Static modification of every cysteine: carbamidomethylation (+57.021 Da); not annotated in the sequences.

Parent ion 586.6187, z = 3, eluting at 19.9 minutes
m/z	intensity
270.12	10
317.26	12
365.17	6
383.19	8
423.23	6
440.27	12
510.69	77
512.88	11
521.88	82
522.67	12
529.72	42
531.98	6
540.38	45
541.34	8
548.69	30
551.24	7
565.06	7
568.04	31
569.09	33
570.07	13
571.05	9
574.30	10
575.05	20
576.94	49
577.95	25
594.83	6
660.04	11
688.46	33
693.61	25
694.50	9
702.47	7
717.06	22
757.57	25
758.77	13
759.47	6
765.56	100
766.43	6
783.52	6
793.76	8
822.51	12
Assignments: 574.30 is y5 | 660.04 is y11++ | 688.46 is y12++ | 717.06 is y13++ | 765.56 is y14++ | 510.69 is y14+++ | 793.76 is y15++ | 529.72 is y15+++ | 822.51 is y16++ | 548.69 is y16+++ | 383.19 is b6 | 569.09 is b8 | 365.17 is b6-H2O | 551.24 is b8-H2O | 783.52 is b17-H2O++ | 440.27 is b7 or y11+++ | 570.07 is b8 13C
Candidates: {"GGGGPGGEQETQELASKR": 0.90}
Mods: none
Calculated mass: 1756.8340 Da
Error: +0.2 ppm
Share of listed intensity explained: 50%
Cleavages seen: 8 of 17
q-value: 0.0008
Residues whose order the peaks leave open: Q9-E13, L14-R18

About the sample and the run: In terms of species, the sample is from Rattus norvegicus. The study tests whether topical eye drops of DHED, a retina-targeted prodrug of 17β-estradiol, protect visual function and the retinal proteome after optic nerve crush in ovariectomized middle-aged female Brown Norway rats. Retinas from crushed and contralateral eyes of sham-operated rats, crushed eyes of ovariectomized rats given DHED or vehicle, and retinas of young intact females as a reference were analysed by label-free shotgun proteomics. The sample: strain: Brown Norway; material: retina. Digest: trypsin. Acquisition instrument: LTQ Orbitrap Velos. MS2 resolution: low (0.5 m/z tolerance).